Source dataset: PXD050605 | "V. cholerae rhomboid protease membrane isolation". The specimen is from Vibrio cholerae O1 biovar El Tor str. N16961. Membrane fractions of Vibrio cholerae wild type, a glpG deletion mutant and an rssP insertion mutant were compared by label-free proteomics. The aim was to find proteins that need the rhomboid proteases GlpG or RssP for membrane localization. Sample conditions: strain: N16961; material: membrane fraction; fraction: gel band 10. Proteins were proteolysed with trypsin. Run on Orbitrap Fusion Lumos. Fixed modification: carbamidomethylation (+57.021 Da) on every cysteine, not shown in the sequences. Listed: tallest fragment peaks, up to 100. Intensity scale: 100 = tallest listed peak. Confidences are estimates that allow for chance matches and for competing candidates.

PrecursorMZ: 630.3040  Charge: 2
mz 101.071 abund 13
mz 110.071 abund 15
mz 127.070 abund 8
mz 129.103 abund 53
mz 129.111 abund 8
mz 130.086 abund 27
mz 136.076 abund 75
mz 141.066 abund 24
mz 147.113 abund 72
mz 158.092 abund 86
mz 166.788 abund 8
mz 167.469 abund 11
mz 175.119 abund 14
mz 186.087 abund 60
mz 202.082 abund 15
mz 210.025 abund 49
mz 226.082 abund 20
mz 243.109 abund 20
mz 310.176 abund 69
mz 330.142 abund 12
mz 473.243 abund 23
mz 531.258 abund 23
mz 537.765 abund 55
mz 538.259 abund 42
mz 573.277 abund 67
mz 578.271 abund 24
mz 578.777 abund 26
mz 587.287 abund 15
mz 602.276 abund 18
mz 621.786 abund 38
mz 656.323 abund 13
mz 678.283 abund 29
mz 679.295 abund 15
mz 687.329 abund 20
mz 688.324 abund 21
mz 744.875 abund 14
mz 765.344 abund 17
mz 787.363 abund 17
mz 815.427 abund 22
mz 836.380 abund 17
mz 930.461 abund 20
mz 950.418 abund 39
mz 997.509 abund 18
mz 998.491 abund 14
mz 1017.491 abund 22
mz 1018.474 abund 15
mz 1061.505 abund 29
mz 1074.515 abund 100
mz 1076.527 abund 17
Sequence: NAGSDKDVYYK, fairly confident
Chemical formula: C55H82N14O20; Theoretical neutral mass: 1258.5830 Da; Precursor error: +8.3 ppm; Cleavages seen: 9 of 10; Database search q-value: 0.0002; Protein's organism: Vibrio cholerae; Order taken from the database: D7-V8
Marked peaks: y1 = 147.113 | y2 = 310.176 | y3 = 473.243 | y5 = 687.329 | y6 = 815.427 | y7 = 930.461 | y8 = 1017.491 | y9 = 1074.515 | y9²⁺ = 537.765 | y10²⁺ = 573.277 | b2 = 186.087 | b3 = 243.109 | b4 = 330.142 | b8 = 787.363 | b9 = 950.418 | y1-H2O = 129.103 | y1-NH3 = 130.086 | b3-NH3 = 226.082 | a2 = 158.092 | parent-NH3²⁺ = 621.786 | immonium Y = 136.076